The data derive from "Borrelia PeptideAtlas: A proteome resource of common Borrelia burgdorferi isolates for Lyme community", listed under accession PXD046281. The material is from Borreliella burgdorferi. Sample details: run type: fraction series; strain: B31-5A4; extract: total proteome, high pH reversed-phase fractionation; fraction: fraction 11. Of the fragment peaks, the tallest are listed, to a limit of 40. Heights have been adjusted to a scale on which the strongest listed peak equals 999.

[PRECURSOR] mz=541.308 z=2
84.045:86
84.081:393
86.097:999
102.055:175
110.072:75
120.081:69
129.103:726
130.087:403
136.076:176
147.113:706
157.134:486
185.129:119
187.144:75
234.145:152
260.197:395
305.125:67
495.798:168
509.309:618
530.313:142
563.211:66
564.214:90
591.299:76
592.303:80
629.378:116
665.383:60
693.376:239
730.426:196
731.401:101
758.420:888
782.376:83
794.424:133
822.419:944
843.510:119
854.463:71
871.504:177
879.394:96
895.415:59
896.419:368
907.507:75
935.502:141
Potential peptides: {"M[Oxidation]RILYEIK": 0.99}
PTMs: oxidation on M1
Formula: C49H84N12O13S
Calculated mass: 1080.6002 Da
Explained intensity: 74%
Measured neutral mass: 1080.601 Da
Labelled peaks: 147.113 (y1), 260.197 (y2), 665.383 (y5), 530.313 (b4), 693.376 (b5), 822.419 (b6), 935.502 (b7), 129.103 (y1-H2O), 130.087 (y1-NH3), 629.378 (b5-CH4SO), 758.420 (b6-CH4SO), 871.504 (b7-CH4SO), 794.424 (a6), 907.507 (a7), 509.309 (prec-CH4SO++), 84.045 (Imm-E-H2O), 84.081 (Imm-K-NH3), 86.097 (Imm-L/I), 102.055 (Imm-E), 136.076 (Imm-Y)